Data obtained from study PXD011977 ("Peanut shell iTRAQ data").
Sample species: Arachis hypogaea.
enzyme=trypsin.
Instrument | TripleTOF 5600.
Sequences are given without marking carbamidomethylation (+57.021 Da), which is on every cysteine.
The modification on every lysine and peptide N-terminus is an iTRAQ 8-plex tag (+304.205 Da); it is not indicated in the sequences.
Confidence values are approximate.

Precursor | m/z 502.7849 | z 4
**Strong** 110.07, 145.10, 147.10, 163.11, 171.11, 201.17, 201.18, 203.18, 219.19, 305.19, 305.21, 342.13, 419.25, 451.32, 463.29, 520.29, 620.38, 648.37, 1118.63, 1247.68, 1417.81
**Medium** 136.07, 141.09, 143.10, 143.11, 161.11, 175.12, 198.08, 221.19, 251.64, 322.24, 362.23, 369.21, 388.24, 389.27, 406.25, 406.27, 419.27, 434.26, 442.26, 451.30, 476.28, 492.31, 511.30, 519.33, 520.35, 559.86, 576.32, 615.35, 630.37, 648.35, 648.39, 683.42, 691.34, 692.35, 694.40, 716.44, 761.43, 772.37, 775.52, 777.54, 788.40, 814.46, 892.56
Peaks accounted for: 389.27 (y4^2), 892.56 (y5), 511.30 (y6^2), 1118.63 (y7), 1247.68 (y8), 1417.81 (y10), 648.37 (b4), 615.35 (y8-18^2), 492.31 (a2)
Sequence: NTAGIEPEDVAKR (prob. 0.98)
Chemical formula: C72[13C]14H146N24[15N]2O28
Theoretical neutral mass: 2007.1210 Da
Mass error: -5.2 ppm
Intensity explained: 17%
Bond coverage: 7 of 12
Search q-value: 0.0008
Precursor neutral mass: 2007.110 Da